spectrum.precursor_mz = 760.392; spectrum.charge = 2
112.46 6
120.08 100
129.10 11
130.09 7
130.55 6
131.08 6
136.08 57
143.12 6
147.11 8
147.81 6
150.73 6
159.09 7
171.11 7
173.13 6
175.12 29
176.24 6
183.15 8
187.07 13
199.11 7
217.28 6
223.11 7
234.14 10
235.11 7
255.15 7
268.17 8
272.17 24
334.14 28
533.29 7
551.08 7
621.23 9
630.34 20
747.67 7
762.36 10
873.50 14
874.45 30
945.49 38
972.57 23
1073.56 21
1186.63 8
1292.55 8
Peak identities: 175.12 = y1; 272.17 = y2; 630.34 = y6; 874.45 = y8; 945.49 = y9; 1073.56 = y10; 1186.63 = y11; 187.07 = b2; 334.14 = b3; 255.15 = y2-NH3; 143.12 = int. GL-CO; 171.11 = int. GL; 268.17 = int. GLP; 120.08 = imm. F
Best match: EGFLQALMGMGLPR (secure)
Mods: none; Chemical formula: C67H110N18O18S2; Monoisotopic mass: 1518.7687 Da; Cleavages seen: 8 of 13; From protein: NmrA-like domain-containing protein (PTTT1_LOCUS7629, A0A8J9S3J2); Protein positions: 245-258; Neutral mass: 1518.769 Da; Order taken from the database: E1-G2, L7-M8, G9-L12

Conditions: The biological material was derived from Phaeodactylum tricornutum. Cells grown in Mf medium, then 3 days iron-deficient ± 1 µM Ga(III)-DFCH; sonication with digitonin, acetone precipitation, trypsin digestion, ZipTip desalting; nanoLC C18 50 cm, 2 h gradient, Q Exactive Plus, HCD Top20 DDA. Recorded for this sample: material: cells. Proteins were digested with trypsin. What were the spectra measured on? Q Exactive Plus.